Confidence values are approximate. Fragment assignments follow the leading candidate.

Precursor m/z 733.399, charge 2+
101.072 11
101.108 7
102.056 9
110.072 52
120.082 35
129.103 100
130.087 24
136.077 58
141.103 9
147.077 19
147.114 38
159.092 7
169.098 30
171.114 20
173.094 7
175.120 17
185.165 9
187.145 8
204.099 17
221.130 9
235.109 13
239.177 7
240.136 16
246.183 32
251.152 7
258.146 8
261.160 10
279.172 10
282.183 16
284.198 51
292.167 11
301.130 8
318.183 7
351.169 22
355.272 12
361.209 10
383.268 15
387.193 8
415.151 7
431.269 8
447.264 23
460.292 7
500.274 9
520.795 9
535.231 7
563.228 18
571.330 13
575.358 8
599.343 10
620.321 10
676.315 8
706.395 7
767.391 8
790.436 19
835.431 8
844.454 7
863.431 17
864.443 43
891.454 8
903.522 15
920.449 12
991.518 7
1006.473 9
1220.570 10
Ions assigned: 136.077: immonium Y, 120.082: immonium F, 447.264: y4, 240.136: b2-18, 261.160: y2-18, 599.343: b5, 279.172: y2, 102.056: immonium E, 500.274: b4, 258.146: b2, 387.193: b3, 575.358: y5, 891.454: b7, 101.108: a1
First choice: KEELVEYKPALF
Conf.: high
PTMs: none
Calculated monoisotopic mass: 1464.7864 Da
Backbone bonds with an ion: 7 of 11
Protein: Nucleoside diphosphate kinase (YNK1, Q5AG68)
Protein's organism: Candida albicans
Peptide ends: one end was not made by the enzyme
Residues whose order the peaks leave open: K1-E2, E6-Y7, P9-A10, L11-F12

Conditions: Sample source (organism): Candida albicans. Recorded for this sample: material: isolated mitochondria; extract: FASP trypsin digest. Enzyme used for proteolysis: trypsin. Mass spectrometer: LTQ Orbitrap Elite. Fragmentation method: HCD.